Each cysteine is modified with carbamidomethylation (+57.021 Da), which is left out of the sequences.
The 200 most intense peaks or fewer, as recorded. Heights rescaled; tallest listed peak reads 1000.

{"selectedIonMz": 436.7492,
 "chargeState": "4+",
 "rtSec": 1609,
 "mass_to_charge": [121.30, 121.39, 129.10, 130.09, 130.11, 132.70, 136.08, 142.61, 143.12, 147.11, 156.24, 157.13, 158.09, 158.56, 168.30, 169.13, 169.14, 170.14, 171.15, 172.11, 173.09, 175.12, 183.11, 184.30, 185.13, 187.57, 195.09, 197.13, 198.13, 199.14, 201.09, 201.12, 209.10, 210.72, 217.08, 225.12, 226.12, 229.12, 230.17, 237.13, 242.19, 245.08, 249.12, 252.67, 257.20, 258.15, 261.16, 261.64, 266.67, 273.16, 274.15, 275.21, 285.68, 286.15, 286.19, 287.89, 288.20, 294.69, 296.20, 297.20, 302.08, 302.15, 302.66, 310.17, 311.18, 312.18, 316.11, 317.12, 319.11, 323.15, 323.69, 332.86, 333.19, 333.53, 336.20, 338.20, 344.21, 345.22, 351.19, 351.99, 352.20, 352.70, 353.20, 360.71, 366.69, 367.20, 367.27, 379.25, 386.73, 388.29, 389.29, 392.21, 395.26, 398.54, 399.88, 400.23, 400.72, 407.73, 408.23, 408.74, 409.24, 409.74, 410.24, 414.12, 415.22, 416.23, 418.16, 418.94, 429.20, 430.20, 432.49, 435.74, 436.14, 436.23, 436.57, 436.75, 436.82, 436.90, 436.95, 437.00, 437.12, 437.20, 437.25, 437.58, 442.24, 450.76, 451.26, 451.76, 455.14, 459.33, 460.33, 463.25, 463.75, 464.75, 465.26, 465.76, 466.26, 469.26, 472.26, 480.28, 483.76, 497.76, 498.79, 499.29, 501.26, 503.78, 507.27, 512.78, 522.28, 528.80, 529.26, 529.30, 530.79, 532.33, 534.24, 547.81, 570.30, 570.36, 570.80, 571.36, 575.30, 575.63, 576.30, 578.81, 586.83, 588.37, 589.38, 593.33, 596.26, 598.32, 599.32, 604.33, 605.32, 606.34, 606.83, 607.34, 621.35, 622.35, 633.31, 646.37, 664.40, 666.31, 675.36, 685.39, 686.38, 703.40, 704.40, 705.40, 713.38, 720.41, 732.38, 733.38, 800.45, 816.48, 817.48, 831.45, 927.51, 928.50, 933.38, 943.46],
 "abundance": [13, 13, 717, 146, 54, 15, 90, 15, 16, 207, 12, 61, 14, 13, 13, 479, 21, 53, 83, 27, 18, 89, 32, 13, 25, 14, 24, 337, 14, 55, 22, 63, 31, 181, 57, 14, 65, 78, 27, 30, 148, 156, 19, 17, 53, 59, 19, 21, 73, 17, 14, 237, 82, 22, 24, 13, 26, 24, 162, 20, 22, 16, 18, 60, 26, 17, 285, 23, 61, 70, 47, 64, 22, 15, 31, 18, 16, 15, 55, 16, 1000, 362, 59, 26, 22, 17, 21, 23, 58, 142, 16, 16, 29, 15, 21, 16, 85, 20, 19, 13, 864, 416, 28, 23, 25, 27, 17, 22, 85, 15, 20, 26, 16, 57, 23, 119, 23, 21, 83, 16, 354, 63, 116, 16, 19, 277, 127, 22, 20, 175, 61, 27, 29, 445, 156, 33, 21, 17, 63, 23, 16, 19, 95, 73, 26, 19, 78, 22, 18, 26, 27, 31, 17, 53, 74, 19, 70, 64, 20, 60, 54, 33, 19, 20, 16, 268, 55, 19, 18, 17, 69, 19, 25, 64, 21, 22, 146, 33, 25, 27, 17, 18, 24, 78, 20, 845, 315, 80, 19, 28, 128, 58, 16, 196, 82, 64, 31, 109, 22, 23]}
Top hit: PVVVHGGGPQIDEALKK
Reliability: 0.99
Modifications: none
Molecular formula: C78H130N22O23
Calculated monoisotopic mass: 1742.9679 Da
Error: -0.1 ppm
Explained intensity: 59%
From protein: Acetylglutamate kinase (argB, Q0KF61)
Peptide ends: one end was not made by the enzyme
Peak labels: b8 2+ (352.20), b8 (703.40), y1-H2O (129.10), a2 (169.13), b10 2+ (464.75), b8 2+ isotope (352.70), b2 (197.13), b8 isotope (704.40), DEA internal (316.11), y5 (588.37), y2 (275.21), y1 (147.11), y7 (816.48), y4 (459.33), b3 (296.20), b10 2+ isotope (465.26), DE internal (245.08), LK internal (242.19), y1-NH3 (130.09), y3 (388.29), parent 4+ (436.75), b10 (928.50), IDEA internal (429.20), b9 2+ (400.72), VV-CO internal (171.15), y5-H2O 2+ (285.68), b8 2nd isotope (705.40), ID internal (229.12), b5 2+ (266.67), b12-NH3 2+ (570.30), PQ internal (226.12), y5-H2O (570.36), ID-CO internal (201.12), AL-CO internal (157.13), y4 isotope (460.33), b8 2+ 2nd isotope (353.20), DE-CO internal (217.08), VV internal (199.14), y5 isotope (589.38), y1-H2O isotope (130.11), y2-H2O (257.20), b5 (532.33), a2 isotope (170.14), b7 2+ (323.69), b10 2+ 2nd isotope (465.76), y8-NH3 (927.51), VVH internal (336.20), VH internal (237.13), b4 (395.26), b7 (646.37), y4 2+ (230.17), AL internal (185.13), y5-H2O 2+ isotope (286.19), y13 2+ (675.36), y5 2+ (294.69), HG internal (195.09), DEA internal isotope (317.12), EA internal (201.09), b11-NH3 2+ (512.78), a4 (367.27), b10 2+ 3rd isotope (466.26), b12 2+ (578.81), parent-NH3 4+ (432.49), b12-NH3 2+ isotope (570.80), b3 isotope (297.20), EA-CO internal (173.09), y12-NH3 2+ (598.32), y3 isotope (389.29), y7-NH3 2+ (400.23), b9 (800.45), IDEA internal isotope (430.20), b2 isotope (198.13), y7 2+ (408.74)

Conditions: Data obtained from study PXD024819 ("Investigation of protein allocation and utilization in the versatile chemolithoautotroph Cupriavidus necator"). The biological material was derived from Cupriavidus necator H16. Sample details: strain: H16 (DSM 428); genome: GCA_000009285.2; material: whole cells; setting: chemostat steady state; medium: minimal medium, ammonium limitation (fructose carbon source); dilution rate: 0.20 per hour. Enzymatic digestion was performed using trypsin. Fragmentation: HCD; instrument: Q Exactive HF.